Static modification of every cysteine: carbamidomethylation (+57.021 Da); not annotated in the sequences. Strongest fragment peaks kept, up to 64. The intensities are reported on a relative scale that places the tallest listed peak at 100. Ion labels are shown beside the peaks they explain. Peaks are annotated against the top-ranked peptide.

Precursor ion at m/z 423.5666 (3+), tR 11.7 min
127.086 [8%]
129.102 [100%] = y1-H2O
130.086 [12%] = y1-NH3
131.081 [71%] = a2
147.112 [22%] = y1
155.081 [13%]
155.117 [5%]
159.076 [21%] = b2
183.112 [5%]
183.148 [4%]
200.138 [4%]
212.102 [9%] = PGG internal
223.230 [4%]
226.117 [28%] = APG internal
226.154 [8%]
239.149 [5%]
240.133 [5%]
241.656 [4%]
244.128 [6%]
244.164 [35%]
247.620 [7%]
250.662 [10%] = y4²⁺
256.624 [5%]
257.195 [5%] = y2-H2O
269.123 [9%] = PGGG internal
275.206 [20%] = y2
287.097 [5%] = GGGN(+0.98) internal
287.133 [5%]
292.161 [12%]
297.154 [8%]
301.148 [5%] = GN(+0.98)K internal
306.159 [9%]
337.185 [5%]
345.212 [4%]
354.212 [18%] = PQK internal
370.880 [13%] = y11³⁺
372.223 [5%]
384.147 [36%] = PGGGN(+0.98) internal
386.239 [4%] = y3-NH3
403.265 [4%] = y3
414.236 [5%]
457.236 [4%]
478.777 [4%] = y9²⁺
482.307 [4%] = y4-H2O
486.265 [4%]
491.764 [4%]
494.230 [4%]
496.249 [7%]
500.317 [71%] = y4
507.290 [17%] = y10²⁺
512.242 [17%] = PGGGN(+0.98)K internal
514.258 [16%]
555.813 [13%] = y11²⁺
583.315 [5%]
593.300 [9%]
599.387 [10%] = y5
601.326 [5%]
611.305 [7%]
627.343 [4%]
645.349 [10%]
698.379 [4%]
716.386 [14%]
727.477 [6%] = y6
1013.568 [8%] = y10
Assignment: SAPGGGN(+0.98)KVPQKK (good, 95%)
Formula: C54H93N17O18; Calculated monoisotopic mass: 1267.6884 Da; Precursor error: -8.2 ppm; Bonds covered: 9 of 12; Protein match: Nucleophosmin (Npm1, Q61937); Taxon: Mus musculus; Neutral mass: 1267.678 Da

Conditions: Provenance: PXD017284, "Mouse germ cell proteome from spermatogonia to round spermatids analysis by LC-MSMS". The analysed material came from Mus musculus. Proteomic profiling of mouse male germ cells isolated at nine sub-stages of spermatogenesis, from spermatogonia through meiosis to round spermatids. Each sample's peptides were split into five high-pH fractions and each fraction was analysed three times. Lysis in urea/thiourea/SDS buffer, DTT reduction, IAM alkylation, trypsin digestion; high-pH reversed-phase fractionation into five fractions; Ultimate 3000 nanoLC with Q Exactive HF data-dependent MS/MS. The peptides come from proteins digested with trypsin. These are HCD spectra acquired on Q Exactive HF.